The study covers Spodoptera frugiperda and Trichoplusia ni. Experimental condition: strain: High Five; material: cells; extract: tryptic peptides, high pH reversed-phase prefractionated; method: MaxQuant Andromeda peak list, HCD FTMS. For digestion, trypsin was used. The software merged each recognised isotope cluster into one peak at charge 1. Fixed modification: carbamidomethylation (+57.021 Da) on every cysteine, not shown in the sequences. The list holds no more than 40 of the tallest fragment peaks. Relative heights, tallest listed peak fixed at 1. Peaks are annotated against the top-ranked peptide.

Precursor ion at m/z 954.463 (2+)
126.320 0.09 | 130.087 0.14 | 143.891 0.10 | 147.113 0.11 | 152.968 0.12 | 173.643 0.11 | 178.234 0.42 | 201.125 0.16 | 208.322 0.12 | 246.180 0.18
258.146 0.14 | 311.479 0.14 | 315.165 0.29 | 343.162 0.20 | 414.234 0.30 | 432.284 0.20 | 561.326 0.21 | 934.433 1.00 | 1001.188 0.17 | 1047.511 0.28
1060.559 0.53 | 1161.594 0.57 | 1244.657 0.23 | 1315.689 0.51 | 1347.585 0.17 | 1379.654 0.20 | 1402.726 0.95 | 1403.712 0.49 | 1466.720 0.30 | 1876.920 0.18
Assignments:
  130.087 y1-NH3
  147.113 y1
  246.180 y2
  258.146 internal GLS
  343.162 internal GDGL
  432.284 y4
  561.326 y5
  1060.559 y9
  1161.594 y10
  1347.585 b13
  1379.654 y12
  1466.720 y13
Candidates, best first: {"VGDGLSAM(ox)TEEQLESVVK": "90%"}
PTMs: oxidation on M8
Calculated mass: 1906.9194 Da
Share of listed intensity explained: 34%
Cleavages seen: 8 of 17
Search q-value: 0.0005
Protein match: Phospholipase A-2-activating protein (LOC113502317, A0A7E5WG13)
Protein's organism: Trichoplusia ni